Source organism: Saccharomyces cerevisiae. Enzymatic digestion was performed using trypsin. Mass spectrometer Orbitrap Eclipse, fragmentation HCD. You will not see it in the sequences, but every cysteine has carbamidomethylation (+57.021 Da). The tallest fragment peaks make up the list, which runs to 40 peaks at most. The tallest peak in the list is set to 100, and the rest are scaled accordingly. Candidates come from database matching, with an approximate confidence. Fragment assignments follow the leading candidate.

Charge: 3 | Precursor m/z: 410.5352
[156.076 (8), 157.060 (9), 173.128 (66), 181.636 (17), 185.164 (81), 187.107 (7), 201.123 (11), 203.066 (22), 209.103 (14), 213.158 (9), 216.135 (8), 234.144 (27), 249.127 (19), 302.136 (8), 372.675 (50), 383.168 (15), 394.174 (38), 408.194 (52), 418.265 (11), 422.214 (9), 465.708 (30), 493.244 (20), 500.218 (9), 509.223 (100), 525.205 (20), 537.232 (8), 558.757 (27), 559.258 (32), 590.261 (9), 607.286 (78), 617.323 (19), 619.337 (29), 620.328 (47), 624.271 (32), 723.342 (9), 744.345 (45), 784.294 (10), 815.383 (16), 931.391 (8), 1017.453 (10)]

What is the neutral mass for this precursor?
The expression (m/z − 1.00728) × 3 evaluates to 1228.584 Da.

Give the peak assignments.
y9^2 at 509.22; a2 at 185.16; y5 at 607.29; y7^2 at 408.19; y6^2 at 372.68; y6 at 744.35; y3 at 394.17; y10^2+i at 559.26; y8^2 at 465.71; y2 at 234.14; y10^2 at 558.76; int SD at 203.07; y4 at 493.24; y7 at 815.38; int AH at 209.10; y9-18^2 at 500.22; y5-17 at 590.26; int AHNV at 422.21; b2 at 213.16; y2-18 at 216.14; int VSD at 302.14; int VS at 187.11

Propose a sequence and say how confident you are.
IVSDAHNVCSK, firm